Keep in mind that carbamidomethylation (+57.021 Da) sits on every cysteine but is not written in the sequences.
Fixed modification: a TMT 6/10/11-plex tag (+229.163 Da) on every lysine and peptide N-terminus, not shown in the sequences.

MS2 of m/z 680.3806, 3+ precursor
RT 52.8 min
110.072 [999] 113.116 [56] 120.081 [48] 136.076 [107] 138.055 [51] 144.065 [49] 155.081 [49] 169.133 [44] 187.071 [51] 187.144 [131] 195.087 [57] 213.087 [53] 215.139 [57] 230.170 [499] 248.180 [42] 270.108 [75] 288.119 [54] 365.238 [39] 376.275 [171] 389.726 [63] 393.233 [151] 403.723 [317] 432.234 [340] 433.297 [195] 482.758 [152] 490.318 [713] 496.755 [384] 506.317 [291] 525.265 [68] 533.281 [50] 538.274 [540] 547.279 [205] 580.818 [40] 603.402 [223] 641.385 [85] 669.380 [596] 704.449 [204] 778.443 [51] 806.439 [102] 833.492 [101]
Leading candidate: YLYHGQ(deam)TLETLGGK (very strong, 98%)
Modifications: deamidation on Q6
Molecular formula: C88[13C]8H149N19[15N]2O27
Theoretical neutral mass: 2038.1141 Da
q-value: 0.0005
Protein match: Transforming growth factor-beta-induced protein ig-h3 (TGFBI, Q15582)
Residues: 448-461
Species: Homo sapiens
Observed mass: 2038.120 Da
Stretches of unproven order: none
Peak assignments: imm H at 110.072, imm Y at 136.076, int GQ(deam) at 187.071, int TL-CO at 187.144, int HG at 195.087, int TL at 215.139, whole tag at 230.170, int GQ(deam)T-H2O at 270.108, int GQ(deam)T at 288.119, a1 at 365.238, y1 at 376.275, b1 at 393.233, b4²⁺ at 403.723, b5²⁺ at 432.234, y2 at 433.297, y3 at 490.318, b6²⁺ at 496.755, b2 at 506.317, b7-H2O²⁺ at 538.274, b7²⁺ at 547.279, y4 at 603.402, a3 at 641.385, b3 at 669.380, y5 at 704.449, a4 at 778.443, b4 at 806.439, y6 at 833.492

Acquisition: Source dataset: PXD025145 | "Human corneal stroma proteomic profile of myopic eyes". The sample was sourced from Homo sapiens. Sample conditions: run type: fraction series; material: corneal stroma tissue (surgical lenticule); clinical group: myopia; tmt channels: low myopia (3 pools) and high myopia (3 pools); fraction: fraction 8. The enzyme used for digestion was trypsin. MS instrument: Q Exactive | fragmentation: HCD.